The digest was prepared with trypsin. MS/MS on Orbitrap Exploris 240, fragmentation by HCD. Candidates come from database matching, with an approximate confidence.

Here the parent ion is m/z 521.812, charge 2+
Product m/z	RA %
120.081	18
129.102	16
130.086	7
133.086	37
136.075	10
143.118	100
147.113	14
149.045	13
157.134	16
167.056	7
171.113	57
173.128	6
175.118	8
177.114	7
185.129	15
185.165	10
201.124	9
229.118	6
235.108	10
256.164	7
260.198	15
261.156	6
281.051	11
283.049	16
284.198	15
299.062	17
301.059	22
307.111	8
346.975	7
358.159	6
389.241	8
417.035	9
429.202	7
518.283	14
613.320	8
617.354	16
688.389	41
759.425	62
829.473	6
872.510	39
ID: AVLAAVEELK [0.50] or AVIAAVEELK [0.50]
Leucine and isoleucine cannot be told apart here.
Neutral mass: 1041.609 Da
Annotation for the leading candidate:
* 129.10 = y1-H2O
* 130.09 = y1-NH3
* 143.12 = a2
* 147.11 = y1
* 157.13 = internal LA-CO
* 171.11 = b2
* 185.13 = internal LA
* 201.12 = internal VE-CO
* 229.12 = internal VE
* 256.16 = internal LAA
* 260.20 = y2
* 284.20 = b3
* 358.16 = internal VEE
* 389.24 = y3
* 429.20 = internal AVEE
* 518.28 = y4
* 617.35 = y5
* 688.39 = y6
* 759.43 = y7
* 872.51 = y8